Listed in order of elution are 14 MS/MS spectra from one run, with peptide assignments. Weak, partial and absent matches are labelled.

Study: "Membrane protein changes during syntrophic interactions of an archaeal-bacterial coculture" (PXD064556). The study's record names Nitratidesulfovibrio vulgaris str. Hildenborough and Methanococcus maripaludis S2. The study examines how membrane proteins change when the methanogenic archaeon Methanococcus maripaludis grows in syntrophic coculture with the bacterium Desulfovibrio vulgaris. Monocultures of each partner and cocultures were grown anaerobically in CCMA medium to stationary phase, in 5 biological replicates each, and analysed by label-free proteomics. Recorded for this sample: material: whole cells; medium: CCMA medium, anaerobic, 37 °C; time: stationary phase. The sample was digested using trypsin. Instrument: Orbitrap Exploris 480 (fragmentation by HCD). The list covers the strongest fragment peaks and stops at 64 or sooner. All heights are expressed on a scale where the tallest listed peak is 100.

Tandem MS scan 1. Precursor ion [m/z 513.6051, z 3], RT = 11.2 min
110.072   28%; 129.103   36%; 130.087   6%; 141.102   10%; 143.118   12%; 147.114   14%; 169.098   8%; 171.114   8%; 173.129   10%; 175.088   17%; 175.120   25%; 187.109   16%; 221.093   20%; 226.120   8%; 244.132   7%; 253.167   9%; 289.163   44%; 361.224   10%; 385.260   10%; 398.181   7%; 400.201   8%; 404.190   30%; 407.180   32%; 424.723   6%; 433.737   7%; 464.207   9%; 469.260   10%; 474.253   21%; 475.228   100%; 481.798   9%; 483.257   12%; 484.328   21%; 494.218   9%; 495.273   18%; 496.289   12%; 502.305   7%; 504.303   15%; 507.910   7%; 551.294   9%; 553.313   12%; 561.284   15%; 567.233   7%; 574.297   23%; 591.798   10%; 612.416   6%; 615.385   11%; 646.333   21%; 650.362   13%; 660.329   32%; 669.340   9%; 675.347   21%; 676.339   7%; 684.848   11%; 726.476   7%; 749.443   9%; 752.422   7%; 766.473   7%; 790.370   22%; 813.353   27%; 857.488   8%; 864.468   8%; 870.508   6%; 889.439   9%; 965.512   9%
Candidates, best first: no confident match

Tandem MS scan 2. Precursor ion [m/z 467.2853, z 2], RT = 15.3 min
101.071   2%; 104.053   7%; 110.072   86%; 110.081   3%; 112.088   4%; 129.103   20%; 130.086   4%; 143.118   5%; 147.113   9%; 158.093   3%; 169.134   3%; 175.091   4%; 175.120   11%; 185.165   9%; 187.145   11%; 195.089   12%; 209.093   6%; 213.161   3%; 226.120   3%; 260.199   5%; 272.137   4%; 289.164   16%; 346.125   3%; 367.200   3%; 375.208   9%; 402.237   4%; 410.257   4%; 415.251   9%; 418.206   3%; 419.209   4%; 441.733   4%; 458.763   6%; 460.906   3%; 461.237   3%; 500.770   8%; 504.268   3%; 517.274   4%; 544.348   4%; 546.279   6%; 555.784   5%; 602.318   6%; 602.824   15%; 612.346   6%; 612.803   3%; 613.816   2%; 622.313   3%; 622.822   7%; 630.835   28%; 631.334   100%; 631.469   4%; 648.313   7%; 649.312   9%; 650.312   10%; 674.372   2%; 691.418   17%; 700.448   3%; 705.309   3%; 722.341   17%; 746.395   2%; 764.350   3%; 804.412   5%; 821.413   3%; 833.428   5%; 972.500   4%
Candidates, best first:
1) NKFNGILK, 85%
PTMs: none
Share of listed intensity explained: 13%
Peak identities:
  129.103 y1-H2O
  691.418 y6
  147.113 y1
  458.763 precursor-NH3 2+
  260.199 y2
  410.257 y7 2+
  272.137 b5-H2O 2+
  544.348 y5
  130.086 y1-NH3
  226.120 b2-NH3
  674.372 b6

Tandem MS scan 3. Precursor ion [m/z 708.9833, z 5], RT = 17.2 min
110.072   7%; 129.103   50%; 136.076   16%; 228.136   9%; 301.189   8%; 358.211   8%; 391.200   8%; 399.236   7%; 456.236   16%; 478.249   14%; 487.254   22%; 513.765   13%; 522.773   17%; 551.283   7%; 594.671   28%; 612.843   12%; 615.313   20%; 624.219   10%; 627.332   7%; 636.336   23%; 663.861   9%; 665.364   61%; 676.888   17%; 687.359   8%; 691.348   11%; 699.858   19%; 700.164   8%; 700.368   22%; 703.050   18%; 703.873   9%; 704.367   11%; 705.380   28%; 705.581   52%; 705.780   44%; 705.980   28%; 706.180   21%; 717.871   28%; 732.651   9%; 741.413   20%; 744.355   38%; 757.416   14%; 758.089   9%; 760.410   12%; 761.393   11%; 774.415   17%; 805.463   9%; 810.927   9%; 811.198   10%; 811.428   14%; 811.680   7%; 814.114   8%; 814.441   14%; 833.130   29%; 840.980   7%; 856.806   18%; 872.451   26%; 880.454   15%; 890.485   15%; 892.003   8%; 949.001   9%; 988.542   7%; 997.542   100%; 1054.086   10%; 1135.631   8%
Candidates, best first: not identified

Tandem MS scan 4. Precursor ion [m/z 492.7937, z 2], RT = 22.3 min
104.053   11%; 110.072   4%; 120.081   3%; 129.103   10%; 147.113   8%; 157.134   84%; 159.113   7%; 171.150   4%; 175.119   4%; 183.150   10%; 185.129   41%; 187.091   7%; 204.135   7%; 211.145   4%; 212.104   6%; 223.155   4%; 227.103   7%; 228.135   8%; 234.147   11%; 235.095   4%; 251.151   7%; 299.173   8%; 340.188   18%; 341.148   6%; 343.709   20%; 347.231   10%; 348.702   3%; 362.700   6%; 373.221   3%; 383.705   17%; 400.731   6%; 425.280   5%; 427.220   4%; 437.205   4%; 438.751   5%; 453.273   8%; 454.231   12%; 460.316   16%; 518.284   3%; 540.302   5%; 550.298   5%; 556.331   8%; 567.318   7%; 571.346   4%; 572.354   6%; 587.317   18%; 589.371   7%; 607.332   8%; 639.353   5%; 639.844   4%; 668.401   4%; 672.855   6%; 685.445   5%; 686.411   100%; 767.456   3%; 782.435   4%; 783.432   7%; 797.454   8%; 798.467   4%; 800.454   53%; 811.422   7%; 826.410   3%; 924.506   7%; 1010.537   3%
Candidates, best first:
1) ALNPELLSK, 90%
PTMs: none
Share of listed intensity explained: 65%
Peak identities:
  686.411 y6
  157.134 a2
  800.454 y7
  185.129 b2
  343.709 y6 2+
  340.188 int PEL
  460.316 y4
  454.231 int LNPE
  234.147 y2
  347.231 y3
  129.103 y1-H2O
  299.173 b3
  453.273 int PELL
  147.113 y1
  228.135 int LN
  783.432 y7-NH3
  227.103 int PE
  400.731 y7 2+
  212.104 int NP
  341.148 int NPE
  540.302 int PELLS
  571.346 y5-H2O
  668.401 y6-H2O

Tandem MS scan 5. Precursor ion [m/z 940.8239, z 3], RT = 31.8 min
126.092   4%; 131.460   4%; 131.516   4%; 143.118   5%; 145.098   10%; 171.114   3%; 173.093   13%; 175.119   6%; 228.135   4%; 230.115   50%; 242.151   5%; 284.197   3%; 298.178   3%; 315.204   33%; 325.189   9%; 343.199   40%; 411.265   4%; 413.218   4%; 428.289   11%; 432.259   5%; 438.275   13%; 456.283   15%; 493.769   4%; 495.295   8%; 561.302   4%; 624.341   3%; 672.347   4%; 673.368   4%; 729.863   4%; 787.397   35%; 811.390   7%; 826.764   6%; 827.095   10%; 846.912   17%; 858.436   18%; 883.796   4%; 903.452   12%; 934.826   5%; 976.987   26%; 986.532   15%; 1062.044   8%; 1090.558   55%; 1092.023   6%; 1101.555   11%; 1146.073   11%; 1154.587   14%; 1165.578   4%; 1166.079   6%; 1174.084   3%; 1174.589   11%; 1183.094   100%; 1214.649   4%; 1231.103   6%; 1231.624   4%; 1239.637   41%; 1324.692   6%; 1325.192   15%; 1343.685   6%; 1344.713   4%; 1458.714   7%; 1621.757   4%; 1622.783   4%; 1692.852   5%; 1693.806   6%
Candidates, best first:
1) TAGLLGQGK[Acetyl]FIAYDEIDKAPEEKER, 99%
PTMs: acetylation on K9
Share of listed intensity explained: 89%
Peak identities:
  1183.094 y20 2+
  1090.558 y18 2+
  230.115 b3
  1239.637 y21 2+
  343.199 b4
  787.397 y6
  315.204 a4
  976.987 y16 2+
  858.436 y7
  846.912 y14 2+
  1325.192 y23 2+ isotope
  986.532 y8
  456.283 b5
  1154.587 y19 2+
  173.093 b2
  438.275 b5-H2O
  903.452 y15 2+
  428.289 a5
  1174.589 y20-NH3 2+
  1101.555 y9
  1146.073 y19-NH3 2+
  145.098 a2
  325.189 b4-H2O
  1062.044 y17 2+
  495.295 b6-H2O
  1458.714 y12
  811.390 y13 2+
  1343.685 y11
  175.119 y1
  1324.692 y23 2+
  934.826 precursor-H2O 3+
  143.118 K(ac) immonium
  432.259 y3
  242.151 int AGL
  672.347 y11 2+
  1214.649 y10
  561.302 y4
  126.092 K(ac)-NH3 immonium
  493.769 y8 2+
  413.218 int GQGK[Acetyl]
  673.368 b13-NH3 2+
  228.135 int GK[Acetyl]
  729.863 y12 2+
  171.114 int GL
  1174.084 y20-H2O 2+
  624.341 b7-NH3
  284.197 int GLL

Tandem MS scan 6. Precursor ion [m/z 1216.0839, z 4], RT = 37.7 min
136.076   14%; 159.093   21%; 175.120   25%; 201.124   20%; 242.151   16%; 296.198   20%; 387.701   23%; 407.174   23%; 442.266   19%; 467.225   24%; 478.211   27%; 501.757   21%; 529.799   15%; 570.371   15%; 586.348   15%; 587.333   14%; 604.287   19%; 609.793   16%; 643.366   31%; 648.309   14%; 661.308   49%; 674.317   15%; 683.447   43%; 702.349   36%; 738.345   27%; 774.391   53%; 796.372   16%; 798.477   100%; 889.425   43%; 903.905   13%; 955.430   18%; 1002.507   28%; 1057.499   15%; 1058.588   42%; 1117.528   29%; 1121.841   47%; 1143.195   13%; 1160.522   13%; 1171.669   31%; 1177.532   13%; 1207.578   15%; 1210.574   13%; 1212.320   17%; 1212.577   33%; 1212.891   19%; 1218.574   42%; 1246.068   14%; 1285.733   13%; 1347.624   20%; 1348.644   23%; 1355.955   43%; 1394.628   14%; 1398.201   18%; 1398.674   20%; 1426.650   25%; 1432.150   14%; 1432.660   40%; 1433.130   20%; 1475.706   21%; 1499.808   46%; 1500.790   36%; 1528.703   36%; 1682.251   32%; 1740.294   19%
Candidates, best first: unidentified

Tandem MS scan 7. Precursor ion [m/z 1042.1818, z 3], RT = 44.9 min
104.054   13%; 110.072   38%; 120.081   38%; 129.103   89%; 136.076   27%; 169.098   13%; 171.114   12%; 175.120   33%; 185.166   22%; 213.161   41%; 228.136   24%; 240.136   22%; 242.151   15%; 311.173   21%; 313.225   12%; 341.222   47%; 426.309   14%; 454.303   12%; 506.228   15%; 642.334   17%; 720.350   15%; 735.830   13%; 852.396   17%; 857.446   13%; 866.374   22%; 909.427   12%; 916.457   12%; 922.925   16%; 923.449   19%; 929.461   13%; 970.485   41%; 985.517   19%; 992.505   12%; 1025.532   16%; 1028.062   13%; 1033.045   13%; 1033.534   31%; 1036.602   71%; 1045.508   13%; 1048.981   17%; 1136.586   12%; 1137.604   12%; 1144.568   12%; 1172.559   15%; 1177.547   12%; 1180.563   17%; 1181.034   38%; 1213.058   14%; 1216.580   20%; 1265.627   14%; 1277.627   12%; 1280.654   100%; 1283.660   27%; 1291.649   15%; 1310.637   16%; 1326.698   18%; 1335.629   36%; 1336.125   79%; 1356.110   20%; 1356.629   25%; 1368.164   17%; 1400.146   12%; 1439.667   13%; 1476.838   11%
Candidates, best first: no reliable match

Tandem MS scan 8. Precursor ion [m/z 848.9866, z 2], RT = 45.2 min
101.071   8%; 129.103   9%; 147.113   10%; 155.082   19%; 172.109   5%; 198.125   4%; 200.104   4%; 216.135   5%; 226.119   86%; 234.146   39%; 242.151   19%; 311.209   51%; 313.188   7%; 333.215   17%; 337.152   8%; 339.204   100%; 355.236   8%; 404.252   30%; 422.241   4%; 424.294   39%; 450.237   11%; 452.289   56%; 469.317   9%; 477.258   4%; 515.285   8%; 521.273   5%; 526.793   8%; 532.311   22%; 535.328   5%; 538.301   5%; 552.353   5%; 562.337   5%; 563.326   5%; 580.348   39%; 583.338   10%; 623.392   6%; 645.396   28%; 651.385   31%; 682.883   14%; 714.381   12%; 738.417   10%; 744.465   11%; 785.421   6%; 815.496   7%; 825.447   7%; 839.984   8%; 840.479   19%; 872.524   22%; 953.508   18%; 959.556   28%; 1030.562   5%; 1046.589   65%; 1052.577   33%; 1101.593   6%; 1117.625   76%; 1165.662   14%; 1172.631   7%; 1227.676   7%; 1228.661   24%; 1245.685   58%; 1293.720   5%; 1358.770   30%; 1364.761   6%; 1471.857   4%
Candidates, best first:
1) IQFNAKKGKWYVSK, 50%
Peak identities:
  234.146 y2
  840.479 precursor-NH3 2+
  242.151 b2
  333.215 y3
  682.883 b11 2+
  147.113 y1
  129.103 y1-H2O
  839.984 precursor-H2O 2+
  101.071 Q immonium
  1364.761 b11
  216.135 y2-H2O
  562.337 y9 2+

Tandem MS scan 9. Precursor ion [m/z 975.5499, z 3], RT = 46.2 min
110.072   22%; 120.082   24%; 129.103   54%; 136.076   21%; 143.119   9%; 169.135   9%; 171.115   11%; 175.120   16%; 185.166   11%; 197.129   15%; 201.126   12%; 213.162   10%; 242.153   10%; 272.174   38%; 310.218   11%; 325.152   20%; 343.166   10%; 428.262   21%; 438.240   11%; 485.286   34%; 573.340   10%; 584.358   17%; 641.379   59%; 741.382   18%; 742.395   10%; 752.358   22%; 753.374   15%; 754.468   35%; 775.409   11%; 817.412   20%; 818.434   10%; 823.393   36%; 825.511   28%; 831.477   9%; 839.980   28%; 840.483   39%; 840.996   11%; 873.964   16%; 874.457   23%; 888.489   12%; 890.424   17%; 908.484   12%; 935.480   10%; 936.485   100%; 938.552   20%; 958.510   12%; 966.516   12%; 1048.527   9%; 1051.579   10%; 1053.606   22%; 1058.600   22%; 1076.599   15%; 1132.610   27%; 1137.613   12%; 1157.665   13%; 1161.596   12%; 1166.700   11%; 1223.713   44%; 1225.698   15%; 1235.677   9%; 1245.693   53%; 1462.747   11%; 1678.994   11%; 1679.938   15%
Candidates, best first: unassigned
A peptide near this m/z would explain some peaks: LSDEAHVAIPVIPTGSIGLDLALGVGGVPR, charge 3, m/z 975.23; its peaks: y1 175.120, y2 272.174, y4 428.262, y5 485.286, b7 752.358, b8 823.393, b9 936.485, y11 1053.606, y13 1223.713

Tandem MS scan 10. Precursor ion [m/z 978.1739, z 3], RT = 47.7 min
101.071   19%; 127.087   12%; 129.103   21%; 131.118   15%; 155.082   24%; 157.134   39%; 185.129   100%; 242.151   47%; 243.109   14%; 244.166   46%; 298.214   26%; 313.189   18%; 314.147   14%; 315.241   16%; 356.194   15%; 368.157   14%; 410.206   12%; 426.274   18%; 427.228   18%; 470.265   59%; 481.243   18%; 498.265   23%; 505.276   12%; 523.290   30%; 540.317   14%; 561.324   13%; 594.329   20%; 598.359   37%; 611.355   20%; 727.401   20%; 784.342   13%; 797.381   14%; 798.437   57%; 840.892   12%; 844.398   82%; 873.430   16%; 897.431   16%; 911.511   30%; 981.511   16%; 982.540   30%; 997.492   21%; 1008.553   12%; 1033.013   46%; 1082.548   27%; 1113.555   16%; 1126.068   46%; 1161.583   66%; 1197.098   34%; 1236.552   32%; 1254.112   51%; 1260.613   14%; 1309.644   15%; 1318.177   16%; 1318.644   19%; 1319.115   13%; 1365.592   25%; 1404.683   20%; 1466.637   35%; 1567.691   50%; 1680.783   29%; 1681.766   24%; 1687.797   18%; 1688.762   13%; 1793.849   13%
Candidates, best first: none found

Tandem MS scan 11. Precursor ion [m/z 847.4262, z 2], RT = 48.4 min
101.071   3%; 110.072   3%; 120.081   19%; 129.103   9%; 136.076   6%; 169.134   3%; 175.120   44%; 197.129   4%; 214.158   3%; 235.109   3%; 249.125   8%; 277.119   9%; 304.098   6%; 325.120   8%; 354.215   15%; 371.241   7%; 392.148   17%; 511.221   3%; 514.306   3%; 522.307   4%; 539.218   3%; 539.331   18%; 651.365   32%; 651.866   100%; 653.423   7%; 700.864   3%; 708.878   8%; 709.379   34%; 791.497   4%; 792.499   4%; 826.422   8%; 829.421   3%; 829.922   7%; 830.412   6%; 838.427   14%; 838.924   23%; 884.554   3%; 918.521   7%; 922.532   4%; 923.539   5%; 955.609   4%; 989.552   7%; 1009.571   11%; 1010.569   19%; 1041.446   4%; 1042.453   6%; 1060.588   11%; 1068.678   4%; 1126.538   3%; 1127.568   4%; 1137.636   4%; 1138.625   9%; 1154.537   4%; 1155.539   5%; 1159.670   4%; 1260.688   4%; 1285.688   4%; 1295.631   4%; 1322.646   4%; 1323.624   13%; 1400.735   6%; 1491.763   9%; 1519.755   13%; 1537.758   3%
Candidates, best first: none found

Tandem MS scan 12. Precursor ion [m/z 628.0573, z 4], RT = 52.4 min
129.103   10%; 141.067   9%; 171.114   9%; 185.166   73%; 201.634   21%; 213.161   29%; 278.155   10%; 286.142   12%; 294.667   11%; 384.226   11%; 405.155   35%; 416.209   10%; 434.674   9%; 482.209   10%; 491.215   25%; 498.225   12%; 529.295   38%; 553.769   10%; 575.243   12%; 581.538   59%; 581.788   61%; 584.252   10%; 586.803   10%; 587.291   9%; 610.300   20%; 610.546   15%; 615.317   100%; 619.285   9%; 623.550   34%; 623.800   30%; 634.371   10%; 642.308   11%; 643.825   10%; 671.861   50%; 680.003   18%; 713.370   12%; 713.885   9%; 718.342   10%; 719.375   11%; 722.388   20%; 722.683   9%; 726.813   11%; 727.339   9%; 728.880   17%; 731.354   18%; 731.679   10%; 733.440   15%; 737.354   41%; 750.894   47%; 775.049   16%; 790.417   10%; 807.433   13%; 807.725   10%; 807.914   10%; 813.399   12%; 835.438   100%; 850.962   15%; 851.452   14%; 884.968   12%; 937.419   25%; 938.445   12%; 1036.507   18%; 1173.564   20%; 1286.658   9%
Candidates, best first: no reliable match

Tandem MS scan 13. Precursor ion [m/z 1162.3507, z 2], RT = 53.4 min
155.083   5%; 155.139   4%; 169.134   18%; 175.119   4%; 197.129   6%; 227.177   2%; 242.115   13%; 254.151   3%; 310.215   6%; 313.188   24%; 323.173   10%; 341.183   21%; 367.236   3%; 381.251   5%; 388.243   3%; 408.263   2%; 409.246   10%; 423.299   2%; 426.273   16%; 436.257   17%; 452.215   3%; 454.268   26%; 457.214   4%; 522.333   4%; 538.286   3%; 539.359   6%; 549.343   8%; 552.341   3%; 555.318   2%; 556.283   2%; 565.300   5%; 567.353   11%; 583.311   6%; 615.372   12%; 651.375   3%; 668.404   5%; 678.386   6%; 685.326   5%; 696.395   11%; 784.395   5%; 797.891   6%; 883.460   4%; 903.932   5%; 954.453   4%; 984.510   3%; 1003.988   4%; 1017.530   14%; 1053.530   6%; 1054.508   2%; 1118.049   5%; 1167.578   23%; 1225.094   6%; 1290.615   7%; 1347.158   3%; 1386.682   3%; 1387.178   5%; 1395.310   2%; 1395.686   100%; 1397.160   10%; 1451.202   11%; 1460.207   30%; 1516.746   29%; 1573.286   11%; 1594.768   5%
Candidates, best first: no confident match
A peptide near this m/z would explain some peaks: SGPVLLEPIMDVEVVTPDEYLGDVMGDLNGRR, charge 3, m/z 1162.59; its peaks: y1 175.119, b3 242.115, b4 341.183, y3 388.243, b5 454.268, b6 567.353, y5 615.372, b7 696.395, y9 1017.530, y14 1594.768

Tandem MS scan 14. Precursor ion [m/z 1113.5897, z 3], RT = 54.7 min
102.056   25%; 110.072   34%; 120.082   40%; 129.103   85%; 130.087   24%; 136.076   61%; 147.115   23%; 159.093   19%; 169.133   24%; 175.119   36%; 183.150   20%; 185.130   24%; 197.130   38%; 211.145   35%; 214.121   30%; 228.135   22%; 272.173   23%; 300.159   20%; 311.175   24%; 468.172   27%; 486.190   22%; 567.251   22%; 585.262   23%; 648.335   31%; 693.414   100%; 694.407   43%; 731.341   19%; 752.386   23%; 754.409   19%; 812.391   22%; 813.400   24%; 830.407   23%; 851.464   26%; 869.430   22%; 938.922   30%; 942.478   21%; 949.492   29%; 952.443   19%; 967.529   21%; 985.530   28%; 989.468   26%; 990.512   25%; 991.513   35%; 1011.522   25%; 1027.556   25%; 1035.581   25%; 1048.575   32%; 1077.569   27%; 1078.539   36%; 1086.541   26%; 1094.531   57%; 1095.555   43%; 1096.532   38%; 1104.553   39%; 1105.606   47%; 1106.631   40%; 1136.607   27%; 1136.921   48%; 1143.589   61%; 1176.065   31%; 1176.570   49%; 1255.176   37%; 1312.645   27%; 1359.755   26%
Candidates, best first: unassigned